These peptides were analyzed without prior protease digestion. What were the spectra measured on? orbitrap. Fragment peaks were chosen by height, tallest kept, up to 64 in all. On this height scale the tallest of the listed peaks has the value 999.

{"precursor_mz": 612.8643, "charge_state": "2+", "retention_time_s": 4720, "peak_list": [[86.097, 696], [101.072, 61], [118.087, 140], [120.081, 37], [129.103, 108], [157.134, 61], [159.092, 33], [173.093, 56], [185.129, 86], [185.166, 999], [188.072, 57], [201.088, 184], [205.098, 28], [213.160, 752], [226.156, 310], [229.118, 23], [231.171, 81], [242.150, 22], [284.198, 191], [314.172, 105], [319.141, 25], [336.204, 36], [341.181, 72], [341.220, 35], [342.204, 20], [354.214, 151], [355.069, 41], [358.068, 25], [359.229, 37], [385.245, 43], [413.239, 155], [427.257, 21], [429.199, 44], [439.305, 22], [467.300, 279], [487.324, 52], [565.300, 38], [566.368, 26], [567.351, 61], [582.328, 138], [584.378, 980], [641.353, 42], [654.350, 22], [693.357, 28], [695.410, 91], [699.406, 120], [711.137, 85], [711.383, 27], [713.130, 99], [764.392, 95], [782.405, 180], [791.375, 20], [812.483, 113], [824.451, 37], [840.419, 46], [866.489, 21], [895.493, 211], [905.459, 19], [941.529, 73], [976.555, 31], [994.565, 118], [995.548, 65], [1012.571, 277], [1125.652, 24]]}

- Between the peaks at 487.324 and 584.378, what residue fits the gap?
  The two peaks differ by 97.054; this matches proline (P), residue mass 97.053.

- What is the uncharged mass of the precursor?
  1223.714 Da, which is the difference m/z − 1.00728 multiplied by 2.

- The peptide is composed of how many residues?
  A total of 11 residues.

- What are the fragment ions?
  118.087 is y1+ +V; 231.171 is y2+ +L; 359.229 is y3+ +Q; 487.324 is y4+ +K; 584.378 is y5+ +P; 699.406 is y6+ +D; 812.483 is y7+ +I; 941.529 is y8+ +E; 1012.571 is y9+ +A; 1125.652 is y10+ +L; 213.160 is b2+ +VL; 284.198 is b3+ +A; 413.239 is b4+ +E; 641.353 is b6+ +ID; 994.565 is b9+ +PKQ; 341.220 is y3-H2O+; 342.204 is y3-NH3+; 567.351 is y5-NH3+; 995.548 is y9-NH3+; 976.555 is b9-H2O+; 185.166 is a2+; 385.245 is a4+; 157.134 is int(LA-CO); 173.093 is int(AE-CO); 185.129 is int(LA); 201.088 is int(AE); 226.156 is int(PK); 229.118 is int(ID); 242.150 is int(QL); 314.172 is int(LAE); 341.181 is int(DPK); 354.214 is int(PKQ); 427.257 is int(LAEI); 429.199 is int(AEID); 467.300 is int(PKQL); 86.097 is immonium L/I; 101.072 is immonium Q

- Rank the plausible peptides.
  VLAEIDPKQLV
Confidence in the match: 99%
Lower-ranked matches: none close

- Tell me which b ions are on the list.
  b2, b3, b4, b6 and b9.

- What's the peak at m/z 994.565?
  What appears at m/z 994.565 is b9+, namely the first 9 residues (VLAEIDPKQ), charge 1+.

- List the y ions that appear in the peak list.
  y1, y2, y3, y4, y5, y6, y7, y8, y9 and y10.

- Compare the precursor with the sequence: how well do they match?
  The computed m/z is 612.8635; the error is therefore +1.2 ppm.